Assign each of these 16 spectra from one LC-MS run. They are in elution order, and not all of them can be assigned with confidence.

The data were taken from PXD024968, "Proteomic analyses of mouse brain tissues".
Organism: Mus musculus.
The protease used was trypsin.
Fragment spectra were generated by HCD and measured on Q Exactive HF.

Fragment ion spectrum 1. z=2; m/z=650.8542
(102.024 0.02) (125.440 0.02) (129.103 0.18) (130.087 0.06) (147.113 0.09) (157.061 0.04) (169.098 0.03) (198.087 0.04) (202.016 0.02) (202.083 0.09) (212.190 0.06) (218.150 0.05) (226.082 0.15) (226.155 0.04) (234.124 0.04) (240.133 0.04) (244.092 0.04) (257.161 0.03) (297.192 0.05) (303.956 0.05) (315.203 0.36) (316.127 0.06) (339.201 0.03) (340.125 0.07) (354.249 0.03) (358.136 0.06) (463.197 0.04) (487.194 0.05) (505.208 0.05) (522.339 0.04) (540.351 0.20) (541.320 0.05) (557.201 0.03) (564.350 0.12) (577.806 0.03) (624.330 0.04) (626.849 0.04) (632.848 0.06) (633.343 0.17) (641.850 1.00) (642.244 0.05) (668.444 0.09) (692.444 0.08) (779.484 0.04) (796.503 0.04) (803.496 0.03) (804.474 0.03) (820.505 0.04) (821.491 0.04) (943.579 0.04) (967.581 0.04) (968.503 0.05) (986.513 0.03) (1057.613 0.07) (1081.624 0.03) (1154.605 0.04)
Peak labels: y1 +K at 147.113 | y2 +A at 218.150 | y3 +P at 315.203 | y5 +PK at 540.351 | y6 +K at 668.444 | y7 +Q at 796.503 | y8 +F at 943.579 | y9 +N at 1057.613 | b2 +[Acetyl]-SN at 244.092 | b3 +N at 358.136 | b4 +F at 505.208 | b8 at 986.513 | b10 +PA at 1154.605 | b10 2+ at 577.806 | y1-H2O at 129.103 | y1-NH3 at 130.087 | y3-H2O at 297.192 | y7-NH3 at 779.484 | b2-H2O at 226.082 | b3-H2O at 340.125 | b4-H2O at 487.194 | b8-H2O at 968.503 | precursor-H2O 2+ at 641.850 | PA internal at 169.098 | KP internal at 226.155 | QK internal at 257.161 | KPK internal at 354.249
Interpretation: [Acetyl]-SNNFQKPKPAK (0.85)

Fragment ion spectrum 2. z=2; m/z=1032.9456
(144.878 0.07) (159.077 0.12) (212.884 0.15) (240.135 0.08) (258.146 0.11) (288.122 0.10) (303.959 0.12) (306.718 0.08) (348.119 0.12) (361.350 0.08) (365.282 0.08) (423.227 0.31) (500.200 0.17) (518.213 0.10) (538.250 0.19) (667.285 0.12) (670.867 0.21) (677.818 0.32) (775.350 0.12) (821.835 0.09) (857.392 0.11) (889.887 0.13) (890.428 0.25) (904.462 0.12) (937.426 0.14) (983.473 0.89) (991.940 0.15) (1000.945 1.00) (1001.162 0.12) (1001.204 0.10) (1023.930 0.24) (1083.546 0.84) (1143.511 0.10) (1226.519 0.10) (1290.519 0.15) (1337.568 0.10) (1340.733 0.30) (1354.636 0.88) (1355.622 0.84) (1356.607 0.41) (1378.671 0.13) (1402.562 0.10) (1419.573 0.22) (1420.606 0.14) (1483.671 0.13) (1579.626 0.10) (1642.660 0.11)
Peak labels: y3 +FEK at 423.227 | y4 +D at 538.250 | y5 +E at 667.285 | y9 at 1143.511 | y10 +M[Oxidation] at 1290.519 | y11 +E at 1419.573 | b2 +SA at 159.077 | b3 +E at 288.122 | b5 +TE at 518.213 | b7 +KE at 775.350 | b14 at 1642.660 | b14 2+ at 821.835 | y2-H2O at 258.146 | y11-NH3 at 1402.562 | y12-CH4SO at 1483.671 | b5-H2O at 500.200 | precursor-CH4SO 2+ at 1000.945 | precursor-H2O 2+ at 1023.930
Interpretation: SAETEKEM[Oxidation]ANM[Dioxidation]KEDFEK (0.85)

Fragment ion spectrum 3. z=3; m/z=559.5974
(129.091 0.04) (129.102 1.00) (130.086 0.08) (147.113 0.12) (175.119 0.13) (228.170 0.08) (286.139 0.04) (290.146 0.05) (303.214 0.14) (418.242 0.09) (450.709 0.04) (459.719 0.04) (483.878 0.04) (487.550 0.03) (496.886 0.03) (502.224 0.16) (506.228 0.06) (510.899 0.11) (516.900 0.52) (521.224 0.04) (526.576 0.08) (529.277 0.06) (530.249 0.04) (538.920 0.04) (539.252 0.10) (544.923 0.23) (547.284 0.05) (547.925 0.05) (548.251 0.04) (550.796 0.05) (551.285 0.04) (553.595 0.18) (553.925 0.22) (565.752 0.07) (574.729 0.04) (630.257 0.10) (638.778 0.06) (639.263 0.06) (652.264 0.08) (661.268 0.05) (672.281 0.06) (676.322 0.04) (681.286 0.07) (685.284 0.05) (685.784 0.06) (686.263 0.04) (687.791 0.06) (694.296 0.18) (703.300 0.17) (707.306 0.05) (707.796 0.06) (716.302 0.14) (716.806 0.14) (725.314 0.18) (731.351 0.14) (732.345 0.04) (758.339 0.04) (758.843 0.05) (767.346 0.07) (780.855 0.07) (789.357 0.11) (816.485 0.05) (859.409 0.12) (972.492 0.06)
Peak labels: y1 +K at 147.113 | y2 +R at 303.214 | y3 +D at 418.242 | y4 +E at 547.284 | y5 +E at 676.322 | y11 2+ at 725.314 | y11 3+ at 483.878 | y12 2+ +K at 789.357 | y12 3+ at 526.576 | b2 +VK at 228.170 | b7 2+ at 450.709 | b9 2+ +TE at 565.752 | b11 2+ +ED at 687.791 | y1-H2O at 129.102 | y1-NH3 at 130.086 | y4-H2O at 529.277 | y4-NH3 at 530.249 | y11-H2O 2+ at 716.302 | y11-NH3 2+ at 716.806 | y12-NH3 2+ at 780.855 | precursor-H2O 3+ at 553.595 | precursor-NH3 3+ at 553.925
Interpretation: VKELTYQTEEDRK, carrying a calcium ion in place of two protons (+37.947 Da) at an undetermined site (0.90)

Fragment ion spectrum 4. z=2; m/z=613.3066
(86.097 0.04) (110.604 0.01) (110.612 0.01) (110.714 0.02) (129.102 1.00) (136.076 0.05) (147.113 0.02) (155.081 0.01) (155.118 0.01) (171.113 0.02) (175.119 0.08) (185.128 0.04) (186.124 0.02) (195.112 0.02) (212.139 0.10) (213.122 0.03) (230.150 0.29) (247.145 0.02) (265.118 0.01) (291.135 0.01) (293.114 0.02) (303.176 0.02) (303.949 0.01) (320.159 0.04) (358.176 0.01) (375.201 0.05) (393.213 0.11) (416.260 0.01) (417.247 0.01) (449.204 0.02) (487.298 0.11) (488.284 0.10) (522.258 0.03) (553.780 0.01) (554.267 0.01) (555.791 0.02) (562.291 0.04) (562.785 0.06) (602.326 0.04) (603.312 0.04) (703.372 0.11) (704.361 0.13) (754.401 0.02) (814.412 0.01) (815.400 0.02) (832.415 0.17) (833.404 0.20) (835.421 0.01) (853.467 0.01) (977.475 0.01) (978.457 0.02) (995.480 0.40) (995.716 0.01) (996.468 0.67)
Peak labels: y1 +R at 175.119 | y3 +IQ[Deamidated] at 417.247 | y4 +A at 488.284 | y5 +D at 603.312 | y6 +T at 704.361 | y7 +E at 833.404 | y8 +Y at 996.468 | y9 2+ +K at 562.785 | b2 +TK at 230.150 | b3 +Y at 393.213 | b4 +E at 522.258 | y7-H2O at 815.400 | y8-H2O at 978.457 | y9-H2O 2+ at 553.780 | y9-NH3 2+ at 554.267 | b2-H2O at 212.139 | b2-NH3 at 213.122 | b3-H2O at 375.201 | AI internal at 185.128 | YE-CO internal at 265.118 | YE internal at 293.114 | Imm-L/I at 86.097 | Imm-Y at 136.076
Interpretation: TKYETDAIQ[Deamidated]R (0.75) or TKYETDAIQR as its M+1 isotope (0.05)
A deamidated peptide is hard to tell from a heavier isotope of the unmodified one.

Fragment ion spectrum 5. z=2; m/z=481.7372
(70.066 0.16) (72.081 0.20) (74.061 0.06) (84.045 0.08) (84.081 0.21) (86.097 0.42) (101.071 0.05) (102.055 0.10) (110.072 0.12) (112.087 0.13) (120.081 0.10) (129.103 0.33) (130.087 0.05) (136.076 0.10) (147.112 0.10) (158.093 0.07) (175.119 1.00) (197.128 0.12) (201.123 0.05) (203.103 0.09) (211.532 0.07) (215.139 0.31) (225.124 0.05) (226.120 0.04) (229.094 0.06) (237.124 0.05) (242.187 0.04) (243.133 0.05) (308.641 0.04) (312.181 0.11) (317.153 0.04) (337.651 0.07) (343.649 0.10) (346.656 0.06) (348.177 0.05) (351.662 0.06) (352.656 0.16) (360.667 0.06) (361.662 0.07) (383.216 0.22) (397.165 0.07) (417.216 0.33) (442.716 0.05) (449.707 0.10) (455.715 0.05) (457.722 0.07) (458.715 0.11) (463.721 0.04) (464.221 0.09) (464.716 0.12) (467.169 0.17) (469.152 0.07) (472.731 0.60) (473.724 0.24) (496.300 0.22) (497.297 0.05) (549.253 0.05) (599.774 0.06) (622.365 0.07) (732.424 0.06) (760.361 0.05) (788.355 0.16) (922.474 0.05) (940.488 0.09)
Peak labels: none made
Interpretation: unknown

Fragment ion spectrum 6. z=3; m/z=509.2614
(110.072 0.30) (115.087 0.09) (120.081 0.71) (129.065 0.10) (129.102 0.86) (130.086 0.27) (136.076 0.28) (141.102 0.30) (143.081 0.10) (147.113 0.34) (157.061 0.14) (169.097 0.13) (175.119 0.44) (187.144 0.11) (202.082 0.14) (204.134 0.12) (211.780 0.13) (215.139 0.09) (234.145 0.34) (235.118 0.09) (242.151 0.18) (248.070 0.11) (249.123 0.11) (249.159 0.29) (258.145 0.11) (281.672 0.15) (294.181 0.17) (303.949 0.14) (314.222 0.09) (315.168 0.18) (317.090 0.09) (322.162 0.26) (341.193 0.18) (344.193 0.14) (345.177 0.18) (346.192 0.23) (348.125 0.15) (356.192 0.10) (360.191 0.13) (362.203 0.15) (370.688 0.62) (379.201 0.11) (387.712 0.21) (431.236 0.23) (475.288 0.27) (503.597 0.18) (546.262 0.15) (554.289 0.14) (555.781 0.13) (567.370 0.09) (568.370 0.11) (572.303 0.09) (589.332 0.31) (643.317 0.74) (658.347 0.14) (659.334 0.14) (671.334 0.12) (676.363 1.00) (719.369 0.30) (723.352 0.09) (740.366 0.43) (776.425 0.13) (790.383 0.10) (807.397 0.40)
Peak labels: y1 +K at 147.113 | y2 +S at 234.145 | y3 +Q at 362.203 | y4 +L at 475.288 | y5 +N at 589.332 | y6 +S at 676.363 | y7 +M at 807.397 | b2 +KK[Carbamidomethyl] at 314.222 | b5 +EFE at 719.369 | b5 2+ at 360.191 | y1-H2O at 129.102 | y1-NH3 at 130.086 | y3-H2O at 344.193 | y3-NH3 at 345.177 | y5-NH3 at 572.303 | y6-H2O at 658.347 | y6-NH3 at 659.334 | y7-NH3 at 790.383 | SNL internal at 315.168 | NLQ internal at 356.192 | Imm-F at 120.081
Interpretation: KK[Carbamidomethyl]EFEMSNLQSK (0.45) or K[Carbamidomethyl]KEFEMSNLQSK (0.25)
Positional isomers that this scan does not fully resolve.

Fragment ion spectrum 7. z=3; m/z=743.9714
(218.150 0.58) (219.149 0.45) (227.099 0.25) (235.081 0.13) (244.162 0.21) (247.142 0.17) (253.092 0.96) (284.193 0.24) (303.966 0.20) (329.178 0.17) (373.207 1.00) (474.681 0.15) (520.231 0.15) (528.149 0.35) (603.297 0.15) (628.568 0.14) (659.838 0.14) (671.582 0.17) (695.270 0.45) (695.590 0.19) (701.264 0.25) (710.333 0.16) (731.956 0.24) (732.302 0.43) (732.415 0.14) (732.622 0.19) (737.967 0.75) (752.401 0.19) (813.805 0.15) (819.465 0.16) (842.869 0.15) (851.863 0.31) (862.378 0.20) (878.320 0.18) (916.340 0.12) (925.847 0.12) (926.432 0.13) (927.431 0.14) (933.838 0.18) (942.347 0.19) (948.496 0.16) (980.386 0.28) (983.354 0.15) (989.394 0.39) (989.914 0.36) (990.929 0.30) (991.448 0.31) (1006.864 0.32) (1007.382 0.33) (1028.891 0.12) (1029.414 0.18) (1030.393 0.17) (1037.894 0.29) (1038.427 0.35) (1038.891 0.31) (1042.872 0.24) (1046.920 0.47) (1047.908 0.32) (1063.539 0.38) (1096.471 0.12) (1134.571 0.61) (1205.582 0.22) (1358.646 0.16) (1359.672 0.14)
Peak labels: y2 +AK at 218.150 | y13 2+ at 851.863 | y15 2+ +C[Carbamidomethyl]D at 989.394 | y16 2+ +D at 1046.920 | b2 +HD at 253.092 | b4 +C[Carbamidomethyl]D at 528.149 | b8 2+ at 520.231 | b12 2+ at 813.805 | b13 2+ +E at 878.320 | b14 2+ +Q at 942.347 | b15 2+ +E at 1006.864 | y3-H2O at 329.178 | y13-H2O 2+ at 842.869 | y15-H2O 2+ at 980.386 | y16-H2O 2+ at 1037.894 | y16-NH3 2+ at 1038.427 | b2-H2O at 235.081 | b14-NH3 2+ at 933.838 | precursor-H2O 3+ at 737.967
Interpretation: HDC[Carbamidomethyl]DLLREQYEEEQEAK with a calcium ion in place of two protons (+37.947 Da) (unlocalised) (0.90)

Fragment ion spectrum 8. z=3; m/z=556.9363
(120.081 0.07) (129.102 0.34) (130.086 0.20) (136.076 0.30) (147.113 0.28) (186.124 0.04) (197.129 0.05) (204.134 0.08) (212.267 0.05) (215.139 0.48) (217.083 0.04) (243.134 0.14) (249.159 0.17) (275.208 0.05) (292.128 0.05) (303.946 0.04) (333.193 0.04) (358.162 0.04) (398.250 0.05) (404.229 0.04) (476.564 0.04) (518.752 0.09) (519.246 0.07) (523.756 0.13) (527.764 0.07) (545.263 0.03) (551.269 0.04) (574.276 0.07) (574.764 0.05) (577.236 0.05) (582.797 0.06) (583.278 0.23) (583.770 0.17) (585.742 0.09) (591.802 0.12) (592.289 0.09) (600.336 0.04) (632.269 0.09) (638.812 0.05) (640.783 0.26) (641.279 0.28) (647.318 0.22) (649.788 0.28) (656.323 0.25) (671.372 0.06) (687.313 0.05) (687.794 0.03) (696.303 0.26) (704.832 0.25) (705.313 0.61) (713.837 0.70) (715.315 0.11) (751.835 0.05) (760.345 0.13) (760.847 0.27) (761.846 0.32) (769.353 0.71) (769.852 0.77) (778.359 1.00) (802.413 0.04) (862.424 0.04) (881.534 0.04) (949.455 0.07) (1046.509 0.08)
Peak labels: none made
Interpretation: unassigned

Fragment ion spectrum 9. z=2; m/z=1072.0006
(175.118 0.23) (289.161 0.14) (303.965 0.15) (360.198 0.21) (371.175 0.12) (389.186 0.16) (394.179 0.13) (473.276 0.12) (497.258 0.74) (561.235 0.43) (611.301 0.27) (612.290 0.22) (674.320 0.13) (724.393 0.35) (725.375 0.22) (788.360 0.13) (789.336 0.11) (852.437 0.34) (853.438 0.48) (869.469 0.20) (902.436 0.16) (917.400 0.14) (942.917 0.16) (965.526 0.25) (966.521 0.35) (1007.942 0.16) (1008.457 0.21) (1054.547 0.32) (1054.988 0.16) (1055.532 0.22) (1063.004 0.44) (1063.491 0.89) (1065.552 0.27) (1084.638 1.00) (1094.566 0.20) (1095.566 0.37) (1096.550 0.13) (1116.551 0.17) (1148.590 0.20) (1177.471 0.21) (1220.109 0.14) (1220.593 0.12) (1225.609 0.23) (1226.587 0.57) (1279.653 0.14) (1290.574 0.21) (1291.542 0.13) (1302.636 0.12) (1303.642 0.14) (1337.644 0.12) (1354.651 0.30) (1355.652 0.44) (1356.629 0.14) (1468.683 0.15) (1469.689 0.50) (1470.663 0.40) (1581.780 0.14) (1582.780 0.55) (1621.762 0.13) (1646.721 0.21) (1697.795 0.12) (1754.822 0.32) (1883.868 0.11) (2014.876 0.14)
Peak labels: y1 +R at 175.118 | y2 +N at 289.161 | y3 +A at 360.198 | y4 +H at 497.258 | y5 +N[Deamidated] at 612.290 | y6 +L at 725.375 | y7 +Q at 853.438 | y8 +I at 966.521 | y9 +E at 1095.566 | y10 +M at 1226.587 | y11 +E at 1355.652 | y12 +N at 1469.689 | y13 +L at 1582.780 | y14 +D at 1697.795 | y15 +G at 1754.822 | y16 +E at 1883.868 | y17 +M at 2014.876 | y17 2+ at 1007.942 | b3 +KME at 389.186 | b5 +GD at 561.235 | b6 +L at 674.320 | b7 +N at 788.360 | b8 +E at 917.400 | b10 +ME at 1177.471 | b11 +I at 1290.574 | b14 +QLN[Deamidated] at 1646.721 | y11-H2O at 1337.644 | b3-H2O at 371.175 | precursor-H2O 2+ at 1063.004 | precursor-NH3 2+ at 1063.491
Interpretation: KMEGDLNEMEIQLN[Deamidated]HANR (0.70) or KMEGDLNEMEIQ[Deamidated]LNHANR (0.25)
Positional isomers that this scan does not fully resolve.

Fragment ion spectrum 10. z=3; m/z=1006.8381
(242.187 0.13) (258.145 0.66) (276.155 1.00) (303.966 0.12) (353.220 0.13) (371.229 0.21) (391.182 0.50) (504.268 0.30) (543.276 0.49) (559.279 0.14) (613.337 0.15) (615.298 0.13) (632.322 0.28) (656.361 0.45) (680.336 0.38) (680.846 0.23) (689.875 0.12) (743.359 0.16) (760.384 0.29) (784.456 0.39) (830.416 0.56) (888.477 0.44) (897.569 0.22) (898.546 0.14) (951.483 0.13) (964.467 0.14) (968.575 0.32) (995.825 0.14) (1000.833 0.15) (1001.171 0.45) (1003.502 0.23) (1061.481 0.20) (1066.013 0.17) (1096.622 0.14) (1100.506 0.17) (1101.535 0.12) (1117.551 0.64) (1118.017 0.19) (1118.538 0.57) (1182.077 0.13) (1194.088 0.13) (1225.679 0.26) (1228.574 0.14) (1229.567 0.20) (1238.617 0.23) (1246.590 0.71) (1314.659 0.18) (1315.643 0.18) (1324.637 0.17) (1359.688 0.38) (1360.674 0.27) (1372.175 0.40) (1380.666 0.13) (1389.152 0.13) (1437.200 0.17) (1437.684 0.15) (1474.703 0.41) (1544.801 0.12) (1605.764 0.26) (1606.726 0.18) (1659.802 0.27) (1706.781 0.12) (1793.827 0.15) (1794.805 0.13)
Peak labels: y9 at 1118.538 | y10 +Q at 1246.590 | y11 +I at 1359.688 | y11 2+ at 680.336 | y12 +D at 1474.703 | b13 at 1544.801 | b14 +D at 1659.802 | b14 2+ at 830.416 | b22 2+ at 1314.659 | y10-H2O at 1228.574 | y10-NH3 at 1229.567 | y10-NH3 2+ at 615.298 | precursor-H2O 3+ at 1000.833 | precursor-NH3 3+ at 1001.171 | KEI internal at 371.229
Interpretation: RKEITSHFQ[Deamidated]TTLTDIQTQIEQQSER (0.35) or R[Deamidated]KEITSHFQTTLTDIQTQIEQQSER (0.20)
Positional isomers that this scan does not fully resolve.

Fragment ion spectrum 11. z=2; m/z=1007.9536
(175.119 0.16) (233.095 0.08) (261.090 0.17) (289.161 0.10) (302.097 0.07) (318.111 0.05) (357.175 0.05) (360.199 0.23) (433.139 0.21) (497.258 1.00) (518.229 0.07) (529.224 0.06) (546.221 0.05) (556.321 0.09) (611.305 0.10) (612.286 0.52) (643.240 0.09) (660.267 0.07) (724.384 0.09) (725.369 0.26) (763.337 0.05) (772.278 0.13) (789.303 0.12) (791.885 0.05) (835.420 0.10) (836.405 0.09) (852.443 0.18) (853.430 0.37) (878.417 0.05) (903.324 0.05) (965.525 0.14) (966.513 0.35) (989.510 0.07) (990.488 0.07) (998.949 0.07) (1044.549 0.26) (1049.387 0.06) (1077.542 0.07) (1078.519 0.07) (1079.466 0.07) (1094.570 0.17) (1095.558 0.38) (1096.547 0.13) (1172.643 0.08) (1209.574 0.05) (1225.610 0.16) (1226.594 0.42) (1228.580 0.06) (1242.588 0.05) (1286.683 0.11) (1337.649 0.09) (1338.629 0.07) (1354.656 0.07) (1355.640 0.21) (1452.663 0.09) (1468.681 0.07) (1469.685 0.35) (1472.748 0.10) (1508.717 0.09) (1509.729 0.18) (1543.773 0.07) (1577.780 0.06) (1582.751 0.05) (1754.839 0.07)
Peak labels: y1 +R at 175.119 | y2 +N at 289.161 | y3 +A at 360.199 | y4 +H at 497.258 | y5 +N[Deamidated] at 612.286 | y6 +L at 725.369 | y7 +Q at 853.430 | y8 +I at 966.513 | y9 +E at 1095.558 | y10 +M at 1226.594 | y11 +E at 1355.640 | y12 +N at 1469.685 | y13 +L at 1582.751 | y13 2+ at 791.885 | b2 +ME at 261.090 | b3 +G at 318.111 | b4 +D at 433.139 | b5 +L at 546.221 | b6 +N at 660.267 | b7 +E at 789.303 | b9 +ME at 1049.387 | y7-NH3 at 836.405 | y9-H2O at 1077.542 | y9-NH3 at 1078.519 | y10-NH3 at 1209.574 | y12-NH3 at 1452.663 | b6-NH3 at 643.240 | b7-NH3 at 772.278 | b8-NH3 at 903.324 | a2 at 233.095 | a5 at 518.229 | precursor-H2O 2+ at 998.949 | EGD internal at 302.097 | LNE internal at 357.175
Interpretation: MEGDLNEMEIQLN[Deamidated]HANR (0.98)

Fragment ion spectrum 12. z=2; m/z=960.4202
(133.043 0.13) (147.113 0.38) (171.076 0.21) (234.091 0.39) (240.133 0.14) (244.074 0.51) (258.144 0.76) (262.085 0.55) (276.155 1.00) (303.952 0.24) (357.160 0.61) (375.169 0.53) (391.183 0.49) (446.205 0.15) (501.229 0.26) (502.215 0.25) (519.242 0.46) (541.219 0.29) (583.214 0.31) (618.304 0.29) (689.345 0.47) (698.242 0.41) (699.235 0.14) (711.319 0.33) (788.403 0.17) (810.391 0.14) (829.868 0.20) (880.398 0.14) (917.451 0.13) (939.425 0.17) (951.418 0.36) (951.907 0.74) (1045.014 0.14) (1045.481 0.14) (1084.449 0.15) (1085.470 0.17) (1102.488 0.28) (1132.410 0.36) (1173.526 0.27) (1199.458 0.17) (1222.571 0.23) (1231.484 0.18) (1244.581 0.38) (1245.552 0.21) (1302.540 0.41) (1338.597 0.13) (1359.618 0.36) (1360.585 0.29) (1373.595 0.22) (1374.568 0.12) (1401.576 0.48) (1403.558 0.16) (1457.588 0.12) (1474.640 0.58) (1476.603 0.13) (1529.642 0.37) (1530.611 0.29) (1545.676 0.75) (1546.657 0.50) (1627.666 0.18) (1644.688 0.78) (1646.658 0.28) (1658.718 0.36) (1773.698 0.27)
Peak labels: y1 +K at 147.113 | y2 +E at 276.155 | y3 +D at 391.183 | y4 +Q at 519.242 | y5 +V at 618.304 | y6 +A at 689.345 | y7 +V at 788.403 | y8 +E[Cation:Na] at 939.425 | y9 +Y at 1102.488 | y10 +A at 1173.526 | y11 +A at 1244.581 | y12 +D at 1359.618 | y13 +D at 1474.640 | y14 +A at 1545.676 | y15 2+ +L at 829.868 | y16 2+ +T at 880.398 | b2 +C[Carbamidomethyl]T at 262.085 | b3 +L at 375.169 | b4 +A at 446.205 | b10 at 1132.410 | b11 +V at 1231.484 | b12 +A at 1302.540 | b13 +V at 1401.576 | b14 +Q at 1529.642 | b15 +D at 1644.688 | b16 +E at 1773.698 | y2-H2O at 258.144 | y4-H2O at 501.229 | y4-NH3 at 502.215 | y9-NH3 at 1085.470 | y13-NH3 at 1457.588 | b2-H2O at 244.074 | b3-H2O at 357.160 | b15-NH3 at 1627.666 | a1 at 133.043 | a2 at 234.091 | a13 at 1373.595 | precursor-H2O 2+ at 951.418 | precursor-NH3 2+ at 951.907
Interpretation: C[Carbamidomethyl]TLADDAAYEVAVQDEK with a sodium ion in place of a proton (+21.982 Da); the site is not settled (0.90)

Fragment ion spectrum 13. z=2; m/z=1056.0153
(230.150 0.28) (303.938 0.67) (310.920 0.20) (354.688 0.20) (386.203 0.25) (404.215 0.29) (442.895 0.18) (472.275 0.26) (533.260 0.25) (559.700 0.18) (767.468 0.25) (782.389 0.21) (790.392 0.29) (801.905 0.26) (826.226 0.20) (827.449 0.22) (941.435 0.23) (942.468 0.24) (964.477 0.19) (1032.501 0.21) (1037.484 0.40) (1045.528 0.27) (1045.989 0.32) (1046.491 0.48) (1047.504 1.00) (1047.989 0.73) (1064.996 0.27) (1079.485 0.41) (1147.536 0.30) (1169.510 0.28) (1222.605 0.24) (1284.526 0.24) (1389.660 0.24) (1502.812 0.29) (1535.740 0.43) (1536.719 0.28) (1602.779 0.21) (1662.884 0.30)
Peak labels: y3 +QEK at 404.215 | y4 +E at 533.260 | y7 +GSL at 790.392 | y9 +LE at 1032.501 | y10 +D at 1147.536 | y16 2+ at 941.435 | b2 +TK at 230.150 | b4 +LE at 472.275 | b7 +QQV at 827.449 | b8 +D[Cation:Na] at 964.477 | b9 +D at 1079.485 | y3-H2O at 386.203 | precursor-NH3 2+ at 1047.504
Interpretation: TKLEQQVDDLEGSLEQEK with a sodium ion in place of a proton (+21.982 Da); the site is not settled (0.40)

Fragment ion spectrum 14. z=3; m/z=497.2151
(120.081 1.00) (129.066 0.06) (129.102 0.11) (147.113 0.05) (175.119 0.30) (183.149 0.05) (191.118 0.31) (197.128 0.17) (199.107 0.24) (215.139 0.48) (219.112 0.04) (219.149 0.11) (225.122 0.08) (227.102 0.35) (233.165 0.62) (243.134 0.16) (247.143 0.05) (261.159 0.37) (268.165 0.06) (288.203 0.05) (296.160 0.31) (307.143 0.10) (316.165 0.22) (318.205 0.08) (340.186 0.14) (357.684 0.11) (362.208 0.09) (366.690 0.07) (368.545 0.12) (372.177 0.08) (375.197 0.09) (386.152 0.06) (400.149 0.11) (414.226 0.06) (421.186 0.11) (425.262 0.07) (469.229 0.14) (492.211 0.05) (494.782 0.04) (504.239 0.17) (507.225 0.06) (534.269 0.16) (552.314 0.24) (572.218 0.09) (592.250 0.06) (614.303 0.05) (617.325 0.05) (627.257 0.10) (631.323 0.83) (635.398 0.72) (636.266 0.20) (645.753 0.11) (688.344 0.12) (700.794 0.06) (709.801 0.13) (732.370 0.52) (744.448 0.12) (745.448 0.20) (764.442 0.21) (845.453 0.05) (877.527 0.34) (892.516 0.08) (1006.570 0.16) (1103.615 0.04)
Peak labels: y1 +K at 147.113 | y2 +C[Carbamidomethyl] at 307.143 | y4 +AE at 507.225 | y11 2+ at 636.266 | y12 2+ +F at 709.801 | b2 +AF at 219.112 | y1-H2O at 129.102 | y11-H2O 2+ at 627.257 | y12-H2O 2+ at 700.794 | a2 at 191.118 | Imm-F at 120.081
Interpretation: AFNELGEALAEC[Carbamidomethyl]K with a calcium ion in place of two protons (+37.947 Da); the site is not settled (0.40)

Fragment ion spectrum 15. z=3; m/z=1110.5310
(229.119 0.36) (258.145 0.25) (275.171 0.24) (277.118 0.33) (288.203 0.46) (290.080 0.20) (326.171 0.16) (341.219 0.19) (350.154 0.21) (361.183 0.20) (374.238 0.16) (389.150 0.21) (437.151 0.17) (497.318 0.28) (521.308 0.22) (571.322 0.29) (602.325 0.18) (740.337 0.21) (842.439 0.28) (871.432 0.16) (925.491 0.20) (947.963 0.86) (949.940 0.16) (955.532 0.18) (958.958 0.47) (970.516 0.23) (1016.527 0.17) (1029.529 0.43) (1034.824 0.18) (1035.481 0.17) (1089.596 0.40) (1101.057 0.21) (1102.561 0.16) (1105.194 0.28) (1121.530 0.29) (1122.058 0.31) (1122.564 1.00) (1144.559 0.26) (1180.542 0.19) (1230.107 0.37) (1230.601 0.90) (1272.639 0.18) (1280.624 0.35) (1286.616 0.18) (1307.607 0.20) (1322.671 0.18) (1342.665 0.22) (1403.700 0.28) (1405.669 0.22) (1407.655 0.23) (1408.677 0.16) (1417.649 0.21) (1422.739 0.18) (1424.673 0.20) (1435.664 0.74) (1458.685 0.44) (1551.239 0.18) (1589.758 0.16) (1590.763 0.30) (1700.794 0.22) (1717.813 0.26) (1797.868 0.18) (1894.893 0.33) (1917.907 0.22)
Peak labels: y2 +QK at 275.171 | y3 +V at 374.238 | y4 +F at 521.308 | y7 +TGY at 842.439 | y8 +I at 955.532 | y12 at 1342.665 | y15 +KDD at 1700.794 | y16 +P at 1797.868 | y17 +P at 1894.893 | y17 2+ at 947.963 | y20 2+ +E[Cation:Na]WQ at 1180.542 | y22 2+ +LV at 1286.616 | y27 2+ at 1551.239 | b2 +EV at 229.119 | b8 at 871.432 | b10 +VE[Cation:Na] at 1121.530 | b11 +W at 1307.607 | b12 +Q at 1435.664 | y2-NH3 at 258.145 | b7-H2O at 740.337 | b12-H2O at 1417.649
Interpretation: EVWGTNALVEWQPPKDDGNSEITGYFVQK with a sodium ion in place of a proton (+21.982 Da) (unlocalised) (0.90)

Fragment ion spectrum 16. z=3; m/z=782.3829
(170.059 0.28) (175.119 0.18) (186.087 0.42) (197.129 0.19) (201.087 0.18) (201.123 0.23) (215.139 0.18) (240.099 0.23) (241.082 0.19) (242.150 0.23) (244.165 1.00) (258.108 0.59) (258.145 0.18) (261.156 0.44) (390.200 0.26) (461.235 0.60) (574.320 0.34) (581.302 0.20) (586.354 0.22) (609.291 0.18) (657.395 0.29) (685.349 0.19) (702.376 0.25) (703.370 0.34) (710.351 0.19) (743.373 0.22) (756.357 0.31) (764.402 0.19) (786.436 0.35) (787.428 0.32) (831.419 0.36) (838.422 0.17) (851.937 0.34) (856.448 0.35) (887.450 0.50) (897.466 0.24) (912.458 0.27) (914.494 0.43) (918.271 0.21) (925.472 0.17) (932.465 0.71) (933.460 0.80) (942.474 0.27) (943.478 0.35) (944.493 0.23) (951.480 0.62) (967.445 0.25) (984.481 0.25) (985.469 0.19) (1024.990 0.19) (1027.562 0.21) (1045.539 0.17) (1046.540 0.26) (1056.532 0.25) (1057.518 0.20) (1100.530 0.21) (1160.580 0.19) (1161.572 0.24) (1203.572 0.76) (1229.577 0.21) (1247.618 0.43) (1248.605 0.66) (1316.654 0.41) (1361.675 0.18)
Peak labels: y3 +GGK at 261.156 | y4 +E at 390.200 | y5 +A at 461.235 | y6 +I at 574.320 | y7 +Q at 702.376 | y8 +E at 831.419 | y9 +T at 932.465 | y10 +L at 1045.539 | y11 +D at 1160.580 | y12 +S at 1247.618 | b8 at 985.469 | y7-NH3 at 685.349 | b5-H2O at 581.302 | b6-H2O at 710.351 | b8-H2O at 967.445 | AEG-H2O internal at 240.099 | AEG internal at 258.108
Interpretation: ENKNLQ[Deamidated]QEISDLTEQIAEGGK (0.55) or ENKNLQQ[Deamidated]EISDLTEQIAEGGK (0.20) or ENKN[Deamidated]LQQEISDLTEQIAEGGK (0.10) or EN[Deamidated]KNLQQEISDLTEQIAEGGK (0.10)
Positional isomers that this scan does not fully resolve.